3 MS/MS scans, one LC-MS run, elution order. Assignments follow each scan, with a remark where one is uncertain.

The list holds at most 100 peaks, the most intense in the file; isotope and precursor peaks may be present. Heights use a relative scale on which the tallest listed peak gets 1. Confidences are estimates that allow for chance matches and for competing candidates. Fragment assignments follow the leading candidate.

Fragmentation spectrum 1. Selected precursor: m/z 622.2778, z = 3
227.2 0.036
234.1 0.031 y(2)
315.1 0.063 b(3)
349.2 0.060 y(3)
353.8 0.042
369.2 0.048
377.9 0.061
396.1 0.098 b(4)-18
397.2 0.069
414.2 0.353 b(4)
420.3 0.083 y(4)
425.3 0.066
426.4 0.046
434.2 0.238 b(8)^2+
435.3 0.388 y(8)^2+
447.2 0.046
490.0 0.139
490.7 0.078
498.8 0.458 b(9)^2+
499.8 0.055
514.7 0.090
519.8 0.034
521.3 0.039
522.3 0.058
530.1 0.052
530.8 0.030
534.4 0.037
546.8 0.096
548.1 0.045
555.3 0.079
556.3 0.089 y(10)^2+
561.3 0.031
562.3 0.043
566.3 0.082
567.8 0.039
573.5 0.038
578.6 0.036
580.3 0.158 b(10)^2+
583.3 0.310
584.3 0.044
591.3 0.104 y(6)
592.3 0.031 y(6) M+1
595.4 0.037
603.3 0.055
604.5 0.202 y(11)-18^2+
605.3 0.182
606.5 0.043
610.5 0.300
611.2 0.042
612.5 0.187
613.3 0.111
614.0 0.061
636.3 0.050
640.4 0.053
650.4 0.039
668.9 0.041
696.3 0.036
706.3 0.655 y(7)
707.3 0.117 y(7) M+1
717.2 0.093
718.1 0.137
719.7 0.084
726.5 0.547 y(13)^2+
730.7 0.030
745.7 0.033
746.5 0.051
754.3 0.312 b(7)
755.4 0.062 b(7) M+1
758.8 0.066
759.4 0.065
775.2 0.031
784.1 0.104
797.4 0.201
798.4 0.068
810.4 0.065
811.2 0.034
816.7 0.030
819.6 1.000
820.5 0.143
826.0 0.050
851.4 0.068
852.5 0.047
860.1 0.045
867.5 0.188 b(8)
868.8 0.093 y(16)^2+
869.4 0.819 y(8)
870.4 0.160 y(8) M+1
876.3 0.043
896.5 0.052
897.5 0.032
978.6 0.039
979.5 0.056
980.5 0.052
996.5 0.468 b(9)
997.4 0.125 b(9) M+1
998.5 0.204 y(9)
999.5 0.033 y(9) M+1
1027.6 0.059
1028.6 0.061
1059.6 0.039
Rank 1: QGEVPENLEYN[+0.9840]GNADSK - 0.95
Cleavages seen: 11 of 16 | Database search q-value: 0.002

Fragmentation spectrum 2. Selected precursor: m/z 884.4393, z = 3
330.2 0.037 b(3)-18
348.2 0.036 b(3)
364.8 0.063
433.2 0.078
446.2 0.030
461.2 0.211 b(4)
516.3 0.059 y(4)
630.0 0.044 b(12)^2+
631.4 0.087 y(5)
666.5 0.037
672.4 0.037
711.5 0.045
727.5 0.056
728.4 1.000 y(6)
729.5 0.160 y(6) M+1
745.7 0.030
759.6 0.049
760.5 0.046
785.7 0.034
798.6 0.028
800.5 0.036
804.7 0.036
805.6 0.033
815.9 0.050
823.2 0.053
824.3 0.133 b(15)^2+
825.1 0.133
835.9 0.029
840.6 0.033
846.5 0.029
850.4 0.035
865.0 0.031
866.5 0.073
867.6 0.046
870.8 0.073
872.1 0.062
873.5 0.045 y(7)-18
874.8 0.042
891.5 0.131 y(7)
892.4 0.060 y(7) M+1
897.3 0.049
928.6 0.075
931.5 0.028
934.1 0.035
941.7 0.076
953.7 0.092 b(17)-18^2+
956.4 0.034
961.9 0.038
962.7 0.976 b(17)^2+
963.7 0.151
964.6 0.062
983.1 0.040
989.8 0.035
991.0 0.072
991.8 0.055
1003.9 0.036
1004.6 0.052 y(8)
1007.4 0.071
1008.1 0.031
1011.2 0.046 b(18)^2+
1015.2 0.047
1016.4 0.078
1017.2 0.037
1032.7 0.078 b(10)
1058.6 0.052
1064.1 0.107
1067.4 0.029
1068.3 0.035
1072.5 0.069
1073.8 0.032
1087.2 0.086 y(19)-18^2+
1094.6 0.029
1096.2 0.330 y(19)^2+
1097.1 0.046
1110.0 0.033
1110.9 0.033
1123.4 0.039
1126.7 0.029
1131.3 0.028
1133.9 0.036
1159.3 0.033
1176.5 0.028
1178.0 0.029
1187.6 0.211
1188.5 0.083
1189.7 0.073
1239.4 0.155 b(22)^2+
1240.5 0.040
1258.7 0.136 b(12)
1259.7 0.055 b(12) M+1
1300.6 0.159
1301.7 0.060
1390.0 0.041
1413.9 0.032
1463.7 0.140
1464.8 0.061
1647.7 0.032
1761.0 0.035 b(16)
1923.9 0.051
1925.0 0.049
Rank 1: LSFIPSDSGQLIMEELYPN[+0.9840]NQVR - 0.75; alternatively LSFIPSDSGQLIMEELYPNN[+0.9840]QVR - 0.15; alternatively LSFIPSDSGQLIMEELYPNNQ[+0.9840]VR - 0.05
These differ only in where the modification sits.

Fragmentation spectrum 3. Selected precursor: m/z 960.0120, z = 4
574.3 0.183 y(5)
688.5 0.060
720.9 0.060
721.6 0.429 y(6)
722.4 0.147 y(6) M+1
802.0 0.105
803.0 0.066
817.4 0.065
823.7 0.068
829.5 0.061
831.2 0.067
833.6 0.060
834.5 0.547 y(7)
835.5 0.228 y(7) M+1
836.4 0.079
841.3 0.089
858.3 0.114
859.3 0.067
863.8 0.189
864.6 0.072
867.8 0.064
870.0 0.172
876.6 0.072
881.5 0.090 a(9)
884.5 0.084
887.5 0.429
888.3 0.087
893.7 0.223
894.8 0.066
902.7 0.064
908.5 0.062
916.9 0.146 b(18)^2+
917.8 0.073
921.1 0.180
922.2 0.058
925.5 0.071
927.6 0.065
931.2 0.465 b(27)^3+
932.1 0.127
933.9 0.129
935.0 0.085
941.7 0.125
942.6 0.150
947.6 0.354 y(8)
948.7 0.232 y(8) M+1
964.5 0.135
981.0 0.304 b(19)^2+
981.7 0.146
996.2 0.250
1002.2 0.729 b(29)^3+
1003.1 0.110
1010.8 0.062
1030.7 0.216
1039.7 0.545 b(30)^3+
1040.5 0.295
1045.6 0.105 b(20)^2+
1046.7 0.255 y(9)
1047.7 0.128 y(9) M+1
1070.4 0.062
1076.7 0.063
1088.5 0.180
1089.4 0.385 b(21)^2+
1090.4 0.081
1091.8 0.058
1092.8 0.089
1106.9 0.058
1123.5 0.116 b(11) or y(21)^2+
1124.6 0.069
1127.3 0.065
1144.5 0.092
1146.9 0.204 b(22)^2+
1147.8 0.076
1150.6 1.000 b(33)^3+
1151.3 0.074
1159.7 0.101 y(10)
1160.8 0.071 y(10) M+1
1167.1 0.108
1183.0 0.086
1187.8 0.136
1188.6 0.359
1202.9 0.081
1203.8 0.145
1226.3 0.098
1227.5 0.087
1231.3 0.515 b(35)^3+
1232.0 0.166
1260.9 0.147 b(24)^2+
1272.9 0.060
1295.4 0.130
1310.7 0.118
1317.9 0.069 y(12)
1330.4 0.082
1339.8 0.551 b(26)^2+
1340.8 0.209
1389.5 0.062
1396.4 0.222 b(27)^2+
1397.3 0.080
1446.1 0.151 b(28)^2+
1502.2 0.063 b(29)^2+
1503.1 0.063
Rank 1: AIHN[+0.9840]SINASITPEELAAVKESDLDSAIVLIFNAIEK - 0.40; alternatively AIHNSIN[+0.9840]ASITPEELAAVKESDLDSAIVLIFNAIEK - 0.35
These differ only in where the modification sits.

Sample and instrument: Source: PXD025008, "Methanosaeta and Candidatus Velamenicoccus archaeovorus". Conditions of this sample: run type: fraction series; organism: Methanosaeta and Candidatus Velamenicoccus archaeovorus (enrichment culture); material: cells; medium: methanogenic medium with limonene as carbon source; fraction: gel slice 10. For digestion, trypsin was used. These are CID spectra acquired on LTQ Orbitrap Velos. Expect fragment mass errors of up to 0.5 m/z.